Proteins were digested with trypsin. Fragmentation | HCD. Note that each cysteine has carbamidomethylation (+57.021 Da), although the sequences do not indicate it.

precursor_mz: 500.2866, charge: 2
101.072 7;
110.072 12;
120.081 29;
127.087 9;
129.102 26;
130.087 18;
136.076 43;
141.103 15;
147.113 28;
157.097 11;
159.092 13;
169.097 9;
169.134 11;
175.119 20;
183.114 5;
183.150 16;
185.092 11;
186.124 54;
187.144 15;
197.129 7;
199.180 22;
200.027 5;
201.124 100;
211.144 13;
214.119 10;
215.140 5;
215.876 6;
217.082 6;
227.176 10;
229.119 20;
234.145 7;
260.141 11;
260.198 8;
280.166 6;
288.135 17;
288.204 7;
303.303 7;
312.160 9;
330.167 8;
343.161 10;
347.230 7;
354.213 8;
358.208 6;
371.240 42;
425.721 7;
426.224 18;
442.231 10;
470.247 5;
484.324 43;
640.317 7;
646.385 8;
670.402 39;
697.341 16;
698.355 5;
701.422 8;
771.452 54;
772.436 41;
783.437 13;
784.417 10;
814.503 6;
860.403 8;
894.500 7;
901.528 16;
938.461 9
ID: DITWLPVR 99%
Chemical formula: C47H74N12O12; Monoisotopic mass: 998.5549 Da; Backbone bonds with an ion: 5 of 7; Peptide ends: one end was not made by the enzyme; Residues the ladder does not order: D1-I2, P6-V7
Ions assigned: 159.092 is immonium W | 175.119 is y1 | 201.124 is a2 | 229.119 is b2 | 312.160 is b3-H2O | 330.167 is b3 | 354.213 is y3-NH3 | 371.240 is y3 | 484.324 is y4 | 670.402 is y5 | 771.452 is y6